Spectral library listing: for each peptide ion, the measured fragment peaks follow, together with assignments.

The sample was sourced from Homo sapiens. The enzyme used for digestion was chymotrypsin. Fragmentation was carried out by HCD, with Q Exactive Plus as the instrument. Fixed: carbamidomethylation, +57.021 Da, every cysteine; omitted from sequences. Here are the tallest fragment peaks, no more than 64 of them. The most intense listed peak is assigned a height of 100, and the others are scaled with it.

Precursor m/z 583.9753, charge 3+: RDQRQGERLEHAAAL
102.055	5	Imm-E
110.071	14	Imm-H
129.102	20	?
132.102	10	y1
136.076	10	?
143.081	6	?
178.052	4	?
182.081	7	?
185.164	10	?
203.139	12	y2
210.025	11	?
213.086	5	?
213.159	4	?
272.135	78	b2
278.650	9	b4(2+)
435.712	4	b7(2+)
454.231	7	?
459.903	7	?
463.563	28	?
469.239	22	?
477.910	5	?
478.251	4	?
482.272	6	y5
483.585	12	?
487.242	25	?
492.918	60	?
502.590	4	?
507.265	16	?
510.921	32	?
516.269	4	?
516.597	100	?
526.270	4	?
530.945	13	?
534.600	12	?
534.936	15	?
540.275	92	?
546.279	52	?
564.293	4	?
568.970	4	?
569.964	5	?
574.796	6	?
575.290	4	?
577.971	32	p-H2O(3+)
578.302	51	p-NH3(3+)
626.312	17	b10-NH3(2+)
634.825	11	b10(2+)
638.828	9	?
660.339	4	?
674.345	7	?
683.355	5	?
694.840	13	b11-NH3(2+)
703.351	7	b11(2+)
730.359	7	b12-NH3(2+)
730.878	10	?
731.383	11	y13-NH3(2+)
738.873	4	b12(2+)
739.893	89	y13(2+)
765.878	7	b13-NH3(2+)
774.396	7	b13(2+)
809.914	5	b14(2+)
810.404	6	?
825.294	5	?
845.932	10	?
954.345	10	?
Estimated probability: 0.99

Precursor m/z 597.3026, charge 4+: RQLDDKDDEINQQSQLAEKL
101.071	39	Imm-Q
102.055	11	Imm-E
120.081	14	?
129.066	13	?
129.102	100	?
132.102	14	y1
136.076	18	?
185.128	10	LA internal
188.070	7	?
201.123	8	?
216.098	19	QS internal
226.082	11	?
240.098	8	?
240.134	34	EK-H2O internal
243.108	15	NQ internal
258.144	7	EK internal
260.197	51	y2
285.167	9	b2
314.171	9	LAE internal
329.182	15	SQL internal
371.229	10	y3-H2O
389.239	16	y3
394.862	12	?
398.251	18	b3
436.216	10	b7(2+)
460.275	47	y4
485.222	8	b8-NH3(2+)
490.899	12	b12(3+)
493.730	25	b8(2+)
513.277	31	b4
544.253	12	?
549.246	23	b9-H2O(2+)
551.245	10	?
556.593	8	?
556.923	12	?
558.251	75	b9(2+)
562.599	8	b14(3+)
562.931	9	b14(3+) iso1
564.837	10	?
573.361	38	y5
591.789	10	?
600.795	30	?
605.789	21	b10-H2O(2+)
614.794	53	b10(2+)
628.304	27	b5
645.330	9	?
663.302	18	b11-NH3(2+)
671.815	29	b11(2+)
680.328	16	?
684.395	16	y6-NH3
701.419	15	y6
727.332	11	b12-NH3(2+)
735.844	18	b12(2+)
744.357	8	?
788.451	48	y7
791.354	9	b13-NH3(2+)
799.872	7	b13(2+)
834.877	8	b14-NH3(2+)
843.390	8	b14(2+)
871.427	11	b7
898.908	7	b15-NH3(2+)
899.454	8	?
907.412	7	b15(2+)
916.512	9	y8
Estimated probability: 0.99